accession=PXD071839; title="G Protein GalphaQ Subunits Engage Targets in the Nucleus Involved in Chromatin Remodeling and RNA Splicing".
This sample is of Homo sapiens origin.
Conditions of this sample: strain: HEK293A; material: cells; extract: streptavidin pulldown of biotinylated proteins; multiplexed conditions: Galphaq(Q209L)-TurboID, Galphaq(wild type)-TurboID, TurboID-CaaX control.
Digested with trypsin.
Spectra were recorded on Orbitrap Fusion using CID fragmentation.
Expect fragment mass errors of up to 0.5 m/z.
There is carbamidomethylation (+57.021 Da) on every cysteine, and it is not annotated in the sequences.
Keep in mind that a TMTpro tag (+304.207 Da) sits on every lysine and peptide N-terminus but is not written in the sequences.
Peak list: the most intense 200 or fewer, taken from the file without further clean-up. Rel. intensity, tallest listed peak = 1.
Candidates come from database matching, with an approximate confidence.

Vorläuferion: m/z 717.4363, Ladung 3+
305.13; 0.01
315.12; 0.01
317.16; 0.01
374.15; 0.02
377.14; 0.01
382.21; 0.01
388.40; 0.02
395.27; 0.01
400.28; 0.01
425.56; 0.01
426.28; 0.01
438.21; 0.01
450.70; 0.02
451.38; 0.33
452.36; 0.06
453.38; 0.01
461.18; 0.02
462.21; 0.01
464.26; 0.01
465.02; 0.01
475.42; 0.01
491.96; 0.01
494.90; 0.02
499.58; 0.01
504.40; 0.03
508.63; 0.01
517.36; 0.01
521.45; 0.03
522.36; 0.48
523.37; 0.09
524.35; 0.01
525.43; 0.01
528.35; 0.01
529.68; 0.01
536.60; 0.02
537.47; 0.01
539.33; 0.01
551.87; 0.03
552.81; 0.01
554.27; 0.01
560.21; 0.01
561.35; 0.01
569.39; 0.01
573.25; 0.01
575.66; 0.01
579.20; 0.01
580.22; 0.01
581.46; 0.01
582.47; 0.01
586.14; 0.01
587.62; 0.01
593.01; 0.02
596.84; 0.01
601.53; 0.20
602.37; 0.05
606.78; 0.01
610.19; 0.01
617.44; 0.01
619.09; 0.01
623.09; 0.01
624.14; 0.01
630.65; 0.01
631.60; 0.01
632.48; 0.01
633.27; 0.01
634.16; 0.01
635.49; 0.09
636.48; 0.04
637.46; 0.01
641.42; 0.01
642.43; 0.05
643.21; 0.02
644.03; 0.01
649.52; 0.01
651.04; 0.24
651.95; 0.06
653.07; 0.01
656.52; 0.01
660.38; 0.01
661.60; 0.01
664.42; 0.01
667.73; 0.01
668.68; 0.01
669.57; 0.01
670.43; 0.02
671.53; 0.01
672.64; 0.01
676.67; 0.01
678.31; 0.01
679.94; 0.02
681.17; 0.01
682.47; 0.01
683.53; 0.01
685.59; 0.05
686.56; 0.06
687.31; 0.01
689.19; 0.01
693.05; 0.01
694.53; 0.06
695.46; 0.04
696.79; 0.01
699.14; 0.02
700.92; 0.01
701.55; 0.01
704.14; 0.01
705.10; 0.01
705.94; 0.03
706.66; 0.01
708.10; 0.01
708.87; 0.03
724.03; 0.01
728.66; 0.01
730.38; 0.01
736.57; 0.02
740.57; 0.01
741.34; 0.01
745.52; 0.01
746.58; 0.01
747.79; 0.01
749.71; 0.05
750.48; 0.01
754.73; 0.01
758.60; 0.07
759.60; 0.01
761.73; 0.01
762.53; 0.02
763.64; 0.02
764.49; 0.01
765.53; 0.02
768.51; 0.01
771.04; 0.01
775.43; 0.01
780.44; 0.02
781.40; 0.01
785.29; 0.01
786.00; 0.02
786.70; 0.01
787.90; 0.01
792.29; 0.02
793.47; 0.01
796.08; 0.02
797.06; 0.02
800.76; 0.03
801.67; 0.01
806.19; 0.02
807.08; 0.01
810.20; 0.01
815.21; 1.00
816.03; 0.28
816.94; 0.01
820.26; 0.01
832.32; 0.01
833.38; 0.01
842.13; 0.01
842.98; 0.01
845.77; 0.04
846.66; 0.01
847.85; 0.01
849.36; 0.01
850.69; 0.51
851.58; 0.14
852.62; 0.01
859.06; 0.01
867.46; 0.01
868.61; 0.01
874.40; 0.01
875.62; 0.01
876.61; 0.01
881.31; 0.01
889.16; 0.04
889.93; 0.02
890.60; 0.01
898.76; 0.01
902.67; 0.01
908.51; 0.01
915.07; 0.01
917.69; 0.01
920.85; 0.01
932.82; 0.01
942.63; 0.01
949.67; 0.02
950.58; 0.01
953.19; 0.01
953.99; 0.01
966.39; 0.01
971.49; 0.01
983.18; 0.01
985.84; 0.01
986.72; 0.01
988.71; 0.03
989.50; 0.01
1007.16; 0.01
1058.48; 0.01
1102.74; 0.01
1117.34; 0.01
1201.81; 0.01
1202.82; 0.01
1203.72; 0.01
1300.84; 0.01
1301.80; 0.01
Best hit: ESQLLLNVVSQLAK, probability 0.99
Modifications: only the fixed ones; Calculated mass: 2149.2967 Da; Explained intensity: 60%; Backbone bonds with an ion: 9 of 13; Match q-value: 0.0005; Protein's organism: Homo sapiens; Measured neutral mass: 2149.287 Da
Interpreted peaks: 451.38 -> y1, 522.36 -> y2, 635.49 -> y3, 949.67 -> y6, 521.45 -> b2, 988.71 -> b6, 551.87 -> b7++, 601.53 -> b8++, 651.04 -> b9++, 694.53 -> b10++, 758.60 -> b11++, 815.21 -> b12++, 504.40 -> y2-H2O, 685.59 -> b10-H2O++, 850.69 -> b13++ or y5, 452.36 -> y1 isotope, 523.37 -> y2 isotope, 636.48 -> y3 isotope, 950.58 -> y6 isotope